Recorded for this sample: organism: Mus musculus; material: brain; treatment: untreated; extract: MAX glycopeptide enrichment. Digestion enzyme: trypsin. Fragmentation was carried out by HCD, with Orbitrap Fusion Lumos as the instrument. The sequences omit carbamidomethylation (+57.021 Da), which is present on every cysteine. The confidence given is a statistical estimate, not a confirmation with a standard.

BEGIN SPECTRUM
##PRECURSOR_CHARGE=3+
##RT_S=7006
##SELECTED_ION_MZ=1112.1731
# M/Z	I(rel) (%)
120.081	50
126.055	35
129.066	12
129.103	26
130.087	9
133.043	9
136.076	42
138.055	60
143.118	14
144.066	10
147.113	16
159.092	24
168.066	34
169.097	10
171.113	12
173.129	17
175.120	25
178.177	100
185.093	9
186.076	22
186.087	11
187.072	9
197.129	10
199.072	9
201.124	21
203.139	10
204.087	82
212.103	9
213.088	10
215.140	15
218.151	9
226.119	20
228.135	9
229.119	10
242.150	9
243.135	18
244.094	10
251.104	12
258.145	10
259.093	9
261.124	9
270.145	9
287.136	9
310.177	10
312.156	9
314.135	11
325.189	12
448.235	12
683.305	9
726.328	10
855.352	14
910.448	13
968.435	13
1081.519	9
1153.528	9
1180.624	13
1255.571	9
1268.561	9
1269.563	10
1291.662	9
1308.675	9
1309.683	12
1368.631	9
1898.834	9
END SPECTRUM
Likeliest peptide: LAYSSAM[Oxidation]LSSAESSLDFSQSSSLLN[Deamidated]GGSGGDYK picked at isotope +1 0.35 / LAYSSAM[Oxidation]LSSAESSLDFSQ[Deamidated]SSSLLN[Deamidated]GGSGGDYK 0.20 / something unlisted 0.45
Precursor neutral mass: 3333.497 Da (M+1 peak)
Assigned peaks (first sequence): 120.081 (imm(F)), 129.103 (y1-H2O), 130.087 (y1-NH3), 136.076 (imm(Y)), 147.113 (y1), 261.124 (y5-H2O++), 310.177 (y2), 683.305 (y7), 855.352 (y9), 968.435 (y10), 1081.519 (y11)